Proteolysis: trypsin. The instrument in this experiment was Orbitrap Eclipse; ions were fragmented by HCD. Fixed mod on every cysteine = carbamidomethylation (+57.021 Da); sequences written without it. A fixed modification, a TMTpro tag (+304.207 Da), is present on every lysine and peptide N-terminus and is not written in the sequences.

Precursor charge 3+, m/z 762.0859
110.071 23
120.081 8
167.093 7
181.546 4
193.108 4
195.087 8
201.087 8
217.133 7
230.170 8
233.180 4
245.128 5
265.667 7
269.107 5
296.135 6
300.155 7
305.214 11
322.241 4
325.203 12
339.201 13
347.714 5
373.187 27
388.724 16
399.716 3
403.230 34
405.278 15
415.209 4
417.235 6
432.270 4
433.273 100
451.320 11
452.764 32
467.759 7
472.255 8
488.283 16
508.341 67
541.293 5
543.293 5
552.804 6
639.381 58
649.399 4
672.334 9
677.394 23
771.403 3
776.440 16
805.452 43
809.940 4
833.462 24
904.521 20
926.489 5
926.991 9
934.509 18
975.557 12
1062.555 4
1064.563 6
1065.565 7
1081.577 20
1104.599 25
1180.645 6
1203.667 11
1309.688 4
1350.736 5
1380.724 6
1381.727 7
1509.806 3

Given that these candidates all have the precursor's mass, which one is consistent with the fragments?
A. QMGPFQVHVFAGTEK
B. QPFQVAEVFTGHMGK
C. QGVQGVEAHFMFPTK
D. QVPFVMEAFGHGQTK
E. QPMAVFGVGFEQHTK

QPFQVAEVFTGHMGK, listed as B. Match counts for b and y ions: 3 for A, 23 for B, 3 for C, 3 for D and 3 for E.

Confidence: confident
Identified fragments: 451.320 is y1, 508.341 is y2, 639.381 is y3, 776.440 is y4, 388.724 is y4^2, 833.462 is y5, 417.235 is y5^2, 934.509 is y6, 467.759 is y6^2, 1081.577 is y7, 541.293 is y7^2, 1180.645 is y8, 1309.688 is y9, 1380.724 is y10, 926.489 is y14^2, 433.273 is b1, 677.394 is b3, 805.452 is b4, 904.521 is b5, 975.557 is b6, 1104.599 is b7, 1203.667 is b8, 1350.736 is b9, 405.278 is a1, 649.399 is a3, 167.093 is int GH-CO, 195.087 is int GH, 201.087 is int AE, 217.133 is int PF-CO, 245.128 is int PF, 269.107 is int HM, 296.135 is int TGH, 300.155 is int VAE, 373.187 is int PFQ, 472.255 is int PFQV, 543.293 is int PFQVA, 672.334 is int PFQVAE, 110.071 is H immonium, 120.081 is F immonium, 305.214 is tag ion, 926.991 is y14^2 iso1, 1381.727 is y10 iso1